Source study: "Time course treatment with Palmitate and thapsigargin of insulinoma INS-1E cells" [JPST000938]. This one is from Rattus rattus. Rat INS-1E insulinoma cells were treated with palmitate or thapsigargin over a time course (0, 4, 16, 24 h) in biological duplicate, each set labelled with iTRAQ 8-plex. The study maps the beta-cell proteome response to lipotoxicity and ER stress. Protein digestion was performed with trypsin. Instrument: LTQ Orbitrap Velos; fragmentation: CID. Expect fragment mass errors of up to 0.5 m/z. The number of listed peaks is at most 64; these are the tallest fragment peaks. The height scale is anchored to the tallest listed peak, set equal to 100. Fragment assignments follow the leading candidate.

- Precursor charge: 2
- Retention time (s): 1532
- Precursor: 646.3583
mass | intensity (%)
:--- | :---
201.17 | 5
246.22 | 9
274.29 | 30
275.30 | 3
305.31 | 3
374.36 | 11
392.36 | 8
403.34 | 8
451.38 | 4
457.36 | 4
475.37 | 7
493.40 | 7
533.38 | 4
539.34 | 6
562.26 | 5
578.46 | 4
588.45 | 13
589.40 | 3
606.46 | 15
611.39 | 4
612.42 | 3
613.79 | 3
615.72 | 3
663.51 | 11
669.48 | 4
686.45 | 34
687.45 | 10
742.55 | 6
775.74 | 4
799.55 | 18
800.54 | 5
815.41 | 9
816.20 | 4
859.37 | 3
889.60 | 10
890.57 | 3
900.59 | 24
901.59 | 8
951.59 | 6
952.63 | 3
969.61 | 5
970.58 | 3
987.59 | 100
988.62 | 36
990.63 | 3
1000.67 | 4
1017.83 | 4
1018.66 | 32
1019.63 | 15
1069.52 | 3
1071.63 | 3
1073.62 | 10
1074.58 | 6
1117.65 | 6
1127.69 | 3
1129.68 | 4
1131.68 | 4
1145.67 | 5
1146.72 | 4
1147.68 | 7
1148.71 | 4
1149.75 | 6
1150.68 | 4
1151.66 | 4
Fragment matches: 274.29 [y2 +VR], 403.34 [y3 +E], 686.45 [y6 +GPE], 799.55 [y7 +L], 900.59 [y8 +T], 392.36 [b1 +(itraq8)-S], 493.40 [b2 +T], 606.46 [b3 +L], 663.51 [b4 +G], 889.60 [b6 +PE], 1018.66 [b7 +E], 1117.65 [b8 +V], 611.39 [y5-H2O], 669.48 [y6-NH3], 475.37 [b2-H2O], 588.45 [b3-H2O], 742.55 [b5-H2O], 1000.67 [b7-H2O], 578.46 [a3], 990.63 [a7], 589.40 [b3-H2O+i], 687.45 [y6+i], 800.54 [y7+i], 890.57 [b6+i], 901.59 [y8+i], 1019.63 [b7+i]
First choice: (itraq8)-STLGPEEVR - very strong
Monoisotopic mass: 1290.7086 Da; Precursor error: -5.1 ppm; Share of listed intensity explained: 49%; Bonds covered: 7 of 8; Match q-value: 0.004; Protein match: HEAT repeat containing 5B (Heatr5b, A0ABK0LGW6)